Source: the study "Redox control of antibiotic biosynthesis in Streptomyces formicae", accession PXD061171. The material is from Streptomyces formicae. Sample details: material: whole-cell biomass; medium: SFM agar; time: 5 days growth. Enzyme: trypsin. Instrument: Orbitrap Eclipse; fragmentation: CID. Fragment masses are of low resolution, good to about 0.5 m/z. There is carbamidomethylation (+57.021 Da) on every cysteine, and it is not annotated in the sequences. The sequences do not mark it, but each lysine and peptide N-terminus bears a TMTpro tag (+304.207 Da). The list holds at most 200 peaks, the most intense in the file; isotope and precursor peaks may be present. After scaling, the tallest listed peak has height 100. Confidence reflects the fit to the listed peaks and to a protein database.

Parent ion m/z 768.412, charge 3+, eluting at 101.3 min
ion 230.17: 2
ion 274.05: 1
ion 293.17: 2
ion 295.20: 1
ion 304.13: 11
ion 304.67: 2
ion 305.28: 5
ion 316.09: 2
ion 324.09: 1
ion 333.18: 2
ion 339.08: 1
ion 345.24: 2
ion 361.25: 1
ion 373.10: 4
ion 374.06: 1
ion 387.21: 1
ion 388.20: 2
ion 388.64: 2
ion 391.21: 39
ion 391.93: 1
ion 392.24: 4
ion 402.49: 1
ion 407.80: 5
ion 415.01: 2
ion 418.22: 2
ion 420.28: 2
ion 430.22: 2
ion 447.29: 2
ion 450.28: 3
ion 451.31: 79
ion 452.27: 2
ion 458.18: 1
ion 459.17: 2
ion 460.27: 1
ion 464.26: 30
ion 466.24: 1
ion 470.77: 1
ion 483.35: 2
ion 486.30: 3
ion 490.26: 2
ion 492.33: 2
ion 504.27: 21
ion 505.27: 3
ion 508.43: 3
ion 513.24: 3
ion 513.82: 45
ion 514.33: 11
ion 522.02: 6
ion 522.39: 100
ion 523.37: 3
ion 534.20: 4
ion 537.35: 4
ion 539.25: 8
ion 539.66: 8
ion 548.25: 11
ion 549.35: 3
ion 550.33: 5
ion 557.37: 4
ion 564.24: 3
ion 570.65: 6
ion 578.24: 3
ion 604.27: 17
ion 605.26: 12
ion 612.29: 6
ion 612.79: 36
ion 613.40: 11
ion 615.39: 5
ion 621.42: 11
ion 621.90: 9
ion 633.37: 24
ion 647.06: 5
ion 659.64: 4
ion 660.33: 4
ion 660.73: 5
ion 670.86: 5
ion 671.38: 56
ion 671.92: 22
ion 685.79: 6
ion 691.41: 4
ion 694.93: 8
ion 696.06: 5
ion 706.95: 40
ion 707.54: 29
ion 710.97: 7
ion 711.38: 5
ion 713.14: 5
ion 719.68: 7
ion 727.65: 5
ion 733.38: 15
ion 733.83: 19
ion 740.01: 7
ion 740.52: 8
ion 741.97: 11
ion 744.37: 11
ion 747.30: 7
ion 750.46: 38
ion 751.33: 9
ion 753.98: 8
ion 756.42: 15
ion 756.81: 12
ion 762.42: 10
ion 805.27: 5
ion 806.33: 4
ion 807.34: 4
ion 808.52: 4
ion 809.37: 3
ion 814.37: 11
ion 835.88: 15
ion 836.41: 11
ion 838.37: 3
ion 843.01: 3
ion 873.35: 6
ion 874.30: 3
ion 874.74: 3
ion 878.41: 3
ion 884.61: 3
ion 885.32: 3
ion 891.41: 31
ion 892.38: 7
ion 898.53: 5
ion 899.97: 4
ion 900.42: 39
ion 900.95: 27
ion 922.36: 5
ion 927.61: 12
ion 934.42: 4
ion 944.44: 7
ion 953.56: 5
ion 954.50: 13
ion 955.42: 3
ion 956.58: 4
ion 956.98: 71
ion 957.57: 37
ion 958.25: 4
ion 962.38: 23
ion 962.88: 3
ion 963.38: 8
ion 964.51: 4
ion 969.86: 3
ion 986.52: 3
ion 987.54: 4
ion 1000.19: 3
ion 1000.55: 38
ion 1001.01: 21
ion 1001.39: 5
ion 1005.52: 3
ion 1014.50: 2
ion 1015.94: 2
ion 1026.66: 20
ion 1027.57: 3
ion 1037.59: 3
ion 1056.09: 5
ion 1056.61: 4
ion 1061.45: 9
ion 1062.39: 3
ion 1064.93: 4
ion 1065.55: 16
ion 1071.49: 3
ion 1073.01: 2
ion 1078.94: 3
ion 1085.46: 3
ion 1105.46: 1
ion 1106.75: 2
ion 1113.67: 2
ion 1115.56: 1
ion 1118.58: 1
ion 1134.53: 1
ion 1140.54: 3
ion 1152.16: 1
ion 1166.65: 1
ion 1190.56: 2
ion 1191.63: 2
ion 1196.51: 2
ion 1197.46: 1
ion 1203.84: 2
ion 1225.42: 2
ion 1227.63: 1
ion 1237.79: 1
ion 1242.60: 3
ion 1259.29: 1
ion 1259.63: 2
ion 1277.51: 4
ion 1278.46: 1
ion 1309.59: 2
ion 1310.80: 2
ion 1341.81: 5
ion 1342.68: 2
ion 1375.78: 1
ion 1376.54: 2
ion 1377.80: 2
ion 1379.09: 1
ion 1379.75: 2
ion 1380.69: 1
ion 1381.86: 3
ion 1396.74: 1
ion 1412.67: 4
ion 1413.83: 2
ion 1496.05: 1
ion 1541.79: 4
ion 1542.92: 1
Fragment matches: [(522.39, "y9-H2O^2+"), (956.98, "b15^2+"), (671.38, "b10^2+"), (513.82, "b7^2+"), (706.95, "b11^2+"), (391.21, "y3"), (1000.55, "b16^2+"), (612.79, "b9-H2O^2+"), (891.41, "y7"), (464.26, "b6^2+"), (900.95, "b14^2+"), (633.37, "y5"), (962.38, "y8"), (504.27, "y4"), (1026.66, "b7"), (604.27, "b3"), (1065.55, "b17^2+"), (835.88, "b13^2+"), (927.61, "b6"), (304.13, "y2"), (814.37, "b5"), (744.37, "y6-H2O"), (621.90, "b9^2+"), (1061.45, "y9"), (944.44, "y8-H2O"), (892.38, "y7 13C"), (873.35, "y7-H2O"), (1341.81, "b10"), (1277.51, "y11"), (1541.79, "b12"), (1027.57, "b7 13C"), (1062.39, "y9 13C"), (486.30, "y4-H2O"), (874.30, "y7-H2O 13C"), (1190.56, "y10"), (1342.68, "b10 13C"), (1191.63, "y10 13C"), (1278.46, "y11 13C"), (1542.92, "b12 13C")]
Putative IDs:
1) AEVPLLVSEVAEEELSER - 0.99
Explained intensity: 46% | Bonds covered: 14 of 17 | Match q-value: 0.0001 | From protein: Siderophore biosynthesis non-ribosomal peptide synthetase modules, Bacillibactin synthetase component F (KY5_0487c, A0A291Q1Y7) | Location: 1386-1403